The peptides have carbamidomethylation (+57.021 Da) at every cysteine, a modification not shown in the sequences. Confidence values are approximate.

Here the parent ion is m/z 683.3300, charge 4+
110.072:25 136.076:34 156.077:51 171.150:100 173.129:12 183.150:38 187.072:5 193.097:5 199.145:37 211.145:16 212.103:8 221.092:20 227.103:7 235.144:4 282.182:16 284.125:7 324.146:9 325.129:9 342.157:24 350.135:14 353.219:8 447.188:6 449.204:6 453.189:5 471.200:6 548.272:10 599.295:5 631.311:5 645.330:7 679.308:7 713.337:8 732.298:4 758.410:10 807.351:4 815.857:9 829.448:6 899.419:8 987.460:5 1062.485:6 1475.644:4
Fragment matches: 110.072 imm. H, 136.076 imm. Y, 156.077 y1+, 171.150 a2+, 183.150 int(PI-CO), 187.072 int(GE), 193.097 int(YG-CO), 199.145 b2+, 211.145 int(PI), 221.092 int(YG), 227.103 int(EP), 282.182 int(PIA), 284.125 int(GEP), 324.146 y2-H2O+, 342.157 y2+, 350.135 int(YGE), 353.219 int(PIAA), 447.188 int(YGEP), 449.204 int(VYGE), 453.189 y3-H2O+, 471.200 y3+, 548.272 b5+, 599.295 y4+, 645.330 b6+, 679.308 y10++, 713.337 y5+, 758.410 b7+, 807.351 y13-NH3++, 815.857 y13++, 829.448 b8+, 899.419 y6+, 1062.485 y7+
Shortlist: {"VVYGEPIAASLGTDGTHYWNKEWH": "99%"}
Modified residues: none
Molecular formula: C126H176N32O37
Intensity explained: 91%
Source protein: Dihydropyrimidinase (DPYS, Q14117)
Species: Homo sapiens
Stretches of unproven order: Y3-E5, A9-L11, G12-D14, G15-H17

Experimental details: In terms of species, the sample is from Homo sapiens. Tandem mass spectra were obtained by HCD.